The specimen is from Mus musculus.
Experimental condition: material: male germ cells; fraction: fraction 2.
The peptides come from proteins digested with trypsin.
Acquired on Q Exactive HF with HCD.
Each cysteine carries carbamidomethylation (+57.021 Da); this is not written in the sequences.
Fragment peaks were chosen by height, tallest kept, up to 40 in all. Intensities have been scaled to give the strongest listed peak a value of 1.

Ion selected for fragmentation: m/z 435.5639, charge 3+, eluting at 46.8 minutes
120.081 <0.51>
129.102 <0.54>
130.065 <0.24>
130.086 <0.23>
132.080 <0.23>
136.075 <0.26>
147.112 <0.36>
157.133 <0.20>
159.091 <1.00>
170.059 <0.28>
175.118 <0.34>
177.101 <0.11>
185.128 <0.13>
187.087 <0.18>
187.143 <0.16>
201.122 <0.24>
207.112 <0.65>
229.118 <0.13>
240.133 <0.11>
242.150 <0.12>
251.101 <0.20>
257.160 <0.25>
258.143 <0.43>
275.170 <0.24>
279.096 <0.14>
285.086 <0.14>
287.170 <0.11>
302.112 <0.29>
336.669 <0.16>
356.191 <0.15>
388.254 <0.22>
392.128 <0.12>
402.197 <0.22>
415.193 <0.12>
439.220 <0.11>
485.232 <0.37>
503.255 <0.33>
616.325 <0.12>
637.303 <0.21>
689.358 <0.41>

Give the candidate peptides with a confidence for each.
KSADTLWDIQK (99%)

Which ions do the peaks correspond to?
y1 147.11 | y2 275.17 | y3 388.25 | y5 689.36 | b3 287.17 | b4 402.20 | b6 616.33 | y1-H2O 129.10 | y1-NH3 130.09 | y2-H2O 257.16 | y2-NH3 258.14 | y5-NH3 2+ 336.67 | b5-H2O 485.23 | internal DI-CO 201.12 | internal DI 229.12 | internal IQ 242.15 | internal WD 302.11 | internal LWD 415.19 | immonium W 159.09

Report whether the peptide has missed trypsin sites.
1 missed: after K1.

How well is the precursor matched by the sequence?
Calc. m/z 435.5663, error -5.6 ppm.

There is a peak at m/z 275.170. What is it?
m/z 275.170: y2, the last 2 residues (QK), charge 1+.